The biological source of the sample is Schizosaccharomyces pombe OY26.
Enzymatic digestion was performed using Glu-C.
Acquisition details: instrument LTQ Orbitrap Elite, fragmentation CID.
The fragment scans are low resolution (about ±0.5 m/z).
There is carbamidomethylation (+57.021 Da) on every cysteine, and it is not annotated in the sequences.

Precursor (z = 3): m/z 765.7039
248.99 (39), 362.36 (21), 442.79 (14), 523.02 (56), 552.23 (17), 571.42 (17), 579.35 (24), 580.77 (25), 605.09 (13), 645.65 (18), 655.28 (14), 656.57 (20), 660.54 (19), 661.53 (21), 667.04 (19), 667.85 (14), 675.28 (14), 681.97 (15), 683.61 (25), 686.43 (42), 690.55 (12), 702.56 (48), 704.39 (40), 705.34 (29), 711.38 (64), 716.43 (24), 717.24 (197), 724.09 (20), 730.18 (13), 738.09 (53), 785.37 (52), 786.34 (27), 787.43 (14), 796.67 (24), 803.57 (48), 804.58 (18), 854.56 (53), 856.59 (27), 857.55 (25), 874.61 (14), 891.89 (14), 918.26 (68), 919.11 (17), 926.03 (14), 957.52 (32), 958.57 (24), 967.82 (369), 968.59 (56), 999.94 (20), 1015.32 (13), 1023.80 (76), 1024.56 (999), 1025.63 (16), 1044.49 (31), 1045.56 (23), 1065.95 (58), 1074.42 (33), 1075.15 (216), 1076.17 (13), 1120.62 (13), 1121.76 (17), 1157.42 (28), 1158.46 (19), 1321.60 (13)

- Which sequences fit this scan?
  {"FMGHQDAAADIYTAVDKVLTE": "99%"}

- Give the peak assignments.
  967.82 -> b18^2; 918.26 -> b17^2; 523.02 -> b10^2; 785.37 -> y7-18; 803.57 -> y7; 686.43 -> y6-18; 704.39 -> y6; 248.99 -> y2; 957.52 -> y9-18; 1044.49 -> b10; 1157.42 -> b11; 856.59 -> y8-18; 716.43 -> b6; 579.35 -> b11^2; 958.57 -> y9-18 iso1; 796.67 -> b15^2; 1045.56 -> b10 iso1; 362.36 -> y3; 1158.46 -> b11 iso1; 804.58 -> y7 iso1

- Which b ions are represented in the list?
  b6, b10, b11, b15, b17 and b18.

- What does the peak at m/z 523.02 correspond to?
  The annotation at m/z 523.02 is b10^2, which stands for the first 10 residues (FMGHQDAAAD), charge 2+.

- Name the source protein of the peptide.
  Homoisocitrate dehydrogenase (lys12, O14104), residues 315 to 335.